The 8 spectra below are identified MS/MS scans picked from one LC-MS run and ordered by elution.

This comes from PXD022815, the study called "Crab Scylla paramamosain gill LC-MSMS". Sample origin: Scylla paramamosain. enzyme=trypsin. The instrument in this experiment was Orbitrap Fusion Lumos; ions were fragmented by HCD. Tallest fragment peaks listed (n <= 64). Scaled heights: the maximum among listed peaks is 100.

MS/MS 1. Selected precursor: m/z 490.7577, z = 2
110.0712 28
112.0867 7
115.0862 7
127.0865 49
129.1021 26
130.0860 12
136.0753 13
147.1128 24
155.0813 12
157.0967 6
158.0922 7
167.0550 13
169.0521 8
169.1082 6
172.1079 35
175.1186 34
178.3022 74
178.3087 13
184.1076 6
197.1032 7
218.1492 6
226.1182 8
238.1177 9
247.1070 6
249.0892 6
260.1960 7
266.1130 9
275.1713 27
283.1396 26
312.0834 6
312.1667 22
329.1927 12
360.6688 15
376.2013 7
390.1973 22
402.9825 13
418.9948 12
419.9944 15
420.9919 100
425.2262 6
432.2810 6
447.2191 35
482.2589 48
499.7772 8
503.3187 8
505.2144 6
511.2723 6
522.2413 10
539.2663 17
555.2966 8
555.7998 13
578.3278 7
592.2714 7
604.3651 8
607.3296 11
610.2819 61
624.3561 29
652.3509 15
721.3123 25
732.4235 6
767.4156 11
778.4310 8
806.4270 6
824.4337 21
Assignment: M[+15.9949]TQTAATIK
Match probability: 90%
Bond coverage: 6 of 8; Order taken from the database: M1-T2, A6-T7
Peaks accounted for: y1-H2O at 129.1021 | y1-NH3 at 130.0860 | y1 at 147.1128 | b2 at 249.0892 | y2 at 260.1960 | y4 at 432.2810 | y5 at 503.3187 | y6 at 604.3651 | b7 at 721.3123 | y7 at 732.4235
Probable second peptide in the scan: RGPNNLPGR, charge 2, m/z 490.77; its peaks: y1 at 175.1186 | y3 at 329.1927 | b4 at 425.2262 | b5 at 539.2663 | b6 at 652.3509 | y7 at 767.4156 | b8 at 806.4270 | y8 at 824.4337

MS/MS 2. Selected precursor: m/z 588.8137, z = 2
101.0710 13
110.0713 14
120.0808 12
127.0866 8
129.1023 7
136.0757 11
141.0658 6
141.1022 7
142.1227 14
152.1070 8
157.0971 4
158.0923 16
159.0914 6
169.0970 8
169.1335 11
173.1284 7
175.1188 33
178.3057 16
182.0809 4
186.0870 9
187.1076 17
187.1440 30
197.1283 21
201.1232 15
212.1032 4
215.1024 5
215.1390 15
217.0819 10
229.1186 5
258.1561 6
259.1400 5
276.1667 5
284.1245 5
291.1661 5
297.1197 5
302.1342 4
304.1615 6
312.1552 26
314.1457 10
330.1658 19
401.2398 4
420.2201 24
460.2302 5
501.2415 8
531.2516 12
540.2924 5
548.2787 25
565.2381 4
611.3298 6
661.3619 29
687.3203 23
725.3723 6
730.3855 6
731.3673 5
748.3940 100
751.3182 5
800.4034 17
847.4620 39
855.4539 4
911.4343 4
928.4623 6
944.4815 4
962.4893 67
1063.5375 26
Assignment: LTDVSLQGSTR
Match probability: 99%
Bond coverage: 9 of 10; Order taken from the database: G8-S9
Peaks accounted for: immonium Q at 101.0710 | y1-NH3 at 158.0923 | internal-VS-H2O at 169.0970 | internal-SL-CO at 173.1284 | y1 at 175.1188 | internal-QG at 186.0870 | internal-VS at 187.1076 | a2 at 187.1440 | b2-H2O at 197.1283 | internal-SL at 201.1232 | internal-DV at 215.1024 | b2 at 215.1390 | internal-TD at 217.0819 | y2-H2O at 258.1561 | y2-NH3 at 259.1400 | y2 at 276.1667 | internal-DVS-H2O at 284.1245 | internal-DVS at 302.1342 | b3-H2O at 312.1552 | b3 at 330.1658 | y4 at 420.2201 | y5-NH3 at 531.2516 | y5 at 548.2787 | y6 at 661.3619 | y7-H2O at 730.3855 | y7-NH3 at 731.3673 | y7 at 748.3940 | y8 at 847.4620 | y9-H2O at 944.4815 | y9 at 962.4893 | y10 at 1063.5375

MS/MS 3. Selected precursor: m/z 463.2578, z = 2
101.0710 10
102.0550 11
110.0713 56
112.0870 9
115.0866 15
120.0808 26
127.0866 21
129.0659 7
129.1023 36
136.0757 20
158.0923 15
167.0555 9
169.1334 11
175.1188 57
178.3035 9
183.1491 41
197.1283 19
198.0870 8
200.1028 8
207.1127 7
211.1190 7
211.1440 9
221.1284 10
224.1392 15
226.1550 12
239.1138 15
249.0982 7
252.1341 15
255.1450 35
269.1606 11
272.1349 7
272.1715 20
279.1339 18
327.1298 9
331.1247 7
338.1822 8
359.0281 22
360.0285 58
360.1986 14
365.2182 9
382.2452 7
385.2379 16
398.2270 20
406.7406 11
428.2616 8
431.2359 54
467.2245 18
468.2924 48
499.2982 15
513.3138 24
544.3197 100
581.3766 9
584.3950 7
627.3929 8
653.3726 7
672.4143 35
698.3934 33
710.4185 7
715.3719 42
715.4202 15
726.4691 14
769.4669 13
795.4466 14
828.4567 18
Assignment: QSEIPVPR
Match probability: 99%
Bond coverage: 5 of 7; Order taken from the database: Q1-S2, P5-V6
Peaks accounted for: a1 at 101.0710 | immonium E at 102.0550 | immonium R-NH3 at 112.0870 | y1-NH3 at 158.0923 | y1 at 175.1188 | b2-H2O at 198.0870 | y2-NH3 at 255.1450 | y2 at 272.1715 | b3-H2O at 327.1298 | y4 at 468.2924 | y5 at 581.3766 | y6 at 710.4185

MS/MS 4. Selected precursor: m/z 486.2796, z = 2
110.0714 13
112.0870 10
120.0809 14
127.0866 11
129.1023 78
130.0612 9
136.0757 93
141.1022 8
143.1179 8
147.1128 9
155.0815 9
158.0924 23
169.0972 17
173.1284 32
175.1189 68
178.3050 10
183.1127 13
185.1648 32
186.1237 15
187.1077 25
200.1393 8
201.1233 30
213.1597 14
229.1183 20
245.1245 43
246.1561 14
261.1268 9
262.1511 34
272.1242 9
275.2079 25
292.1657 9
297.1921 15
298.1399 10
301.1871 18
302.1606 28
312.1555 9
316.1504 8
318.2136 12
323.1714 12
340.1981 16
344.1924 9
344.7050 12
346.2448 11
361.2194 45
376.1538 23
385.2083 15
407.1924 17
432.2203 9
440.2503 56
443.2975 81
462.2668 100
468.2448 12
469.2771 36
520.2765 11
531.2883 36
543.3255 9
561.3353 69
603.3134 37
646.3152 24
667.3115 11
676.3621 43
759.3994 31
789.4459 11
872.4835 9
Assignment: VLLDVGEAR
Match probability: 99%
Bond coverage: 7 of 8; Order taken from the database: G6-E7
Peaks accounted for: immonium R-NH3 at 112.0870 | y1-NH3 at 158.0924 | y1 at 175.1189 | a2 at 185.1648 | b2 at 213.1597 | y2 at 246.1561 | y4 at 432.2203 | y5 at 531.2883 | y6 at 646.3152 | y7 at 759.3994 | y8 at 872.4835

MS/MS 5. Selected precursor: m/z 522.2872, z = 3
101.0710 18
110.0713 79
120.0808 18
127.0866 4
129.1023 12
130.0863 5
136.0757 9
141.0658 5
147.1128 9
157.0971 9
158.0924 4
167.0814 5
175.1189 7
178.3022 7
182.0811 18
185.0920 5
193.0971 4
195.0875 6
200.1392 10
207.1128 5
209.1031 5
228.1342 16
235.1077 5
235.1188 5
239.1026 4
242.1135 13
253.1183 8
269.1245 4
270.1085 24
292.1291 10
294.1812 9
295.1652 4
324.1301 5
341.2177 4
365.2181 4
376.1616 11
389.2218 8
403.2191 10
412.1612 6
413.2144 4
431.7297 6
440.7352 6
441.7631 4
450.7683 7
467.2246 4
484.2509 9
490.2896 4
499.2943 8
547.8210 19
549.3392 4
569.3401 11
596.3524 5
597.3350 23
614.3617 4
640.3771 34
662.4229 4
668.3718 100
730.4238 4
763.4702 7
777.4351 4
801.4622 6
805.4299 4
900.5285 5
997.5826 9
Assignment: ASQPSPPHTIALAFK
Match probability: 99%
Bond coverage: 9 of 14; Order taken from the database: A1-S5, A11-L12
Peaks accounted for: immonium Q at 101.0710 | immonium H at 110.0713 | immonium F at 120.0808 | y1-H2O at 129.1023 | y1-NH3 at 130.0863 | b2-H2O at 141.0658 | y1 at 147.1128 | b3-H2O at 269.1245 | b3-NH3 at 270.1085 | y2 at 294.1812 | y3 at 365.2181 | y8-H2O++ at 441.7631 | y8++ at 450.7683 | y9-H2O++ at 490.2896 | y9++ at 499.2943 | y10++ at 547.8210 | y5 at 549.3392 | y6 at 662.4229 | y7 at 763.4702 | y8 at 900.5285 | y9 at 997.5826

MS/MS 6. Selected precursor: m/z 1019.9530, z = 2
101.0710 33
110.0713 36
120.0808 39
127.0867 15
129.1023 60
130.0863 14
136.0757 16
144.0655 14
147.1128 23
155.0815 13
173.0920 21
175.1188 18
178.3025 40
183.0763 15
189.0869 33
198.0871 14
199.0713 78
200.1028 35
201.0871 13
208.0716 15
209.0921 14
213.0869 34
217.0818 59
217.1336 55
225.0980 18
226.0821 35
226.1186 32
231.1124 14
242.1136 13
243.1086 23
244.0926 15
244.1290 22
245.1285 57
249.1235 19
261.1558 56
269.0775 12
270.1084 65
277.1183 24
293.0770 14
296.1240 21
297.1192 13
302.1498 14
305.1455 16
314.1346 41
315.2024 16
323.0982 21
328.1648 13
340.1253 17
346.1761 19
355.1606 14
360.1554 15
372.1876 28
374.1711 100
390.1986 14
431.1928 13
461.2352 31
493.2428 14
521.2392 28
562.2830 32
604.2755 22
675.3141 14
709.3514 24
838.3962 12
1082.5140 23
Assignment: DTAQNNPDTPFEFTAENK
Match probability: 99%
Bond coverage: 9 of 17; Order taken from the database: D1-T2, A3-T9, P10-F11
Peaks accounted for: immonium Q at 101.0710 | immonium F at 120.0808 | y1-H2O at 129.1023 | y1-NH3 at 130.0863 | y1 at 147.1128 | a2 at 189.0869 | b2-H2O at 199.0713 | b2 at 217.0818 | y2-NH3 at 244.1290 | y2 at 261.1558 | b3-H2O at 270.1084 | internal-PDT-H2O at 296.1240 | internal-PDT at 314.1346 | internal-TPF-H2O at 328.1648 | internal-TPF at 346.1761 | y3-H2O at 372.1876 | internal-PFE at 374.1711 | y3 at 390.1986 | y4 at 461.2352 | internal-PFEF at 521.2392 | y5 at 562.2830 | y6 at 709.3514 | y7 at 838.3962 | y9 at 1082.5140

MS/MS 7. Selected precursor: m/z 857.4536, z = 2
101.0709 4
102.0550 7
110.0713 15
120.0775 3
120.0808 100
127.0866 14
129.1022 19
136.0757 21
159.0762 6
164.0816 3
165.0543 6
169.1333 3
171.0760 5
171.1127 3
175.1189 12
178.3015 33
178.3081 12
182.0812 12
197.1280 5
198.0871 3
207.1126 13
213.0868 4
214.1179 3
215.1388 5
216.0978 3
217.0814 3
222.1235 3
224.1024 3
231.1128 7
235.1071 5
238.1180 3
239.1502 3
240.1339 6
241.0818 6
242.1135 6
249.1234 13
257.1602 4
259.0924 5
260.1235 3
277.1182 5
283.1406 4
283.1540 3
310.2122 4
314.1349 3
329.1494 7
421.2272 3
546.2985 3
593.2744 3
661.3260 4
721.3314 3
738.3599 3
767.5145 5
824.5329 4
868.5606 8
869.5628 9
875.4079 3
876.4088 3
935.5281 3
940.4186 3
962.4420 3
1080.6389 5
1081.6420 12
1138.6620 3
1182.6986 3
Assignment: TGTSADTPDTPVIVAIR
Match probability: 90%
Bond coverage: 6 of 16; Order taken from the database: T1-G2, S4-T7, P8-D9, P11-I16
Peaks accounted for: b2 at 159.0762 | y1 at 175.1189 | b3-H2O at 242.1135 | b3 at 260.1235 | y7 at 767.5145 | y8 at 868.5606 | y8 M+1 at 869.5628 | y10 at 1080.6389

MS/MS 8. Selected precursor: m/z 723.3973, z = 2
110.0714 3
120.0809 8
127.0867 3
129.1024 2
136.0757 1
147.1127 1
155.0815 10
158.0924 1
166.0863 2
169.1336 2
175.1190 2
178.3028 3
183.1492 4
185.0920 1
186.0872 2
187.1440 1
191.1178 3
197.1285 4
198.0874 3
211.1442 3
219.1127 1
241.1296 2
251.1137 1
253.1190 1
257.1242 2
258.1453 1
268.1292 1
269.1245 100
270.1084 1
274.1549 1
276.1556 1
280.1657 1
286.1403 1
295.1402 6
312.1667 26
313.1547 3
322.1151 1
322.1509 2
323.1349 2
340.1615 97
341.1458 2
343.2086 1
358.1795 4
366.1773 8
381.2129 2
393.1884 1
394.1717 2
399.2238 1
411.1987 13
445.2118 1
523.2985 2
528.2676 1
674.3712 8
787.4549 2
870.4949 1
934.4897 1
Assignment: ITSPLM[+15.9949]IPSTIEK
Match probability: 90%
Bond coverage: 6 of 12; Order taken from the database: I1-P4, P8-I11
Peaks accounted for: y1-H2O at 129.1024 | y1 at 147.1127 | a2 at 187.1440 | b2-H2O at 197.1285 | y2-H2O at 258.1453 | y2 at 276.1556 | b4-H2O at 381.2129 | b4 at 399.2238 | y6 at 674.3712 | y7 at 787.4549 | y8-CH4SO at 870.4949 | y8 at 934.4897